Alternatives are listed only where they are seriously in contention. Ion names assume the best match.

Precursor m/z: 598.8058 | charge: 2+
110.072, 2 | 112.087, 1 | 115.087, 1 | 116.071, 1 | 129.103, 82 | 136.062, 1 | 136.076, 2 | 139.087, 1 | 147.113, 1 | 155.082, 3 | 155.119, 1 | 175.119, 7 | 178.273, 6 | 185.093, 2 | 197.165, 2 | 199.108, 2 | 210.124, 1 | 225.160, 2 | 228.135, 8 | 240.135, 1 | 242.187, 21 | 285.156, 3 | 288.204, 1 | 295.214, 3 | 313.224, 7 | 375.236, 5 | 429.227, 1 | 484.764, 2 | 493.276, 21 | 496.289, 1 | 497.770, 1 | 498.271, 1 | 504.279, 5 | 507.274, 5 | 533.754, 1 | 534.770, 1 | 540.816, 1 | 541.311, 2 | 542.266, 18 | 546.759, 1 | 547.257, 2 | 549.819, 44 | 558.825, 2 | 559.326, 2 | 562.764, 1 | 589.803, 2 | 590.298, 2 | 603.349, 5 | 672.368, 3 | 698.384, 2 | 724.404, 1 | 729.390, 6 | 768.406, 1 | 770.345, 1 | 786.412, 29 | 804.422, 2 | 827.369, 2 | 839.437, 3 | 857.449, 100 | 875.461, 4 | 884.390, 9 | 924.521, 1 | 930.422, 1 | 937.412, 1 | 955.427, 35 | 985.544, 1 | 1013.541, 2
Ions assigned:
  175.119 y1
  288.204 y2
  375.236 y3
  504.279 y4
  603.349 y5
  770.345 y6
  827.369 y7
  884.390 y8
  955.427 y9
  542.266 y10++
  242.187 b2
  313.224 b3
  672.368 y6-H3PO4
  729.390 y7-H3PO4
  786.412 y8-H3PO4
  857.449 y9-H3PO4
  937.412 y9-H2O
  429.227 y9-H3PO4++
  985.544 y10-H3PO4
  493.276 y10-H3PO4++
  533.754 y10-NH3++
  225.160 b2-NH3
  295.214 b3-H2O
  496.289 b6-H3PO4
  724.404 b8-H3PO4
  924.521 b10-H3PO4
  549.819 p-H3PO4++
  589.803 p-H2O++
  590.298 p-NH3++
  112.087 imm R-NH3
What it could be: {"LKAGGS(ph)VESLR": "99%"}
Elemental formula: C47H86N15O19P
Precursor error: +0.7 ppm
Share of listed intensity explained: 68%
Measured neutral mass: 1195.597 Da
Residues the ladder does not order: none

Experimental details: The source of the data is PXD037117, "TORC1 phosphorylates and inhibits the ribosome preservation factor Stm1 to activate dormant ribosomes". The study covers Saccharomyces cerevisiae and Homo sapiens. Sample details: extract: phosphopeptides (Fe(III)-IMAC enrichment). The experiment used Orbitrap Fusion Lumos as its mass spectrometer.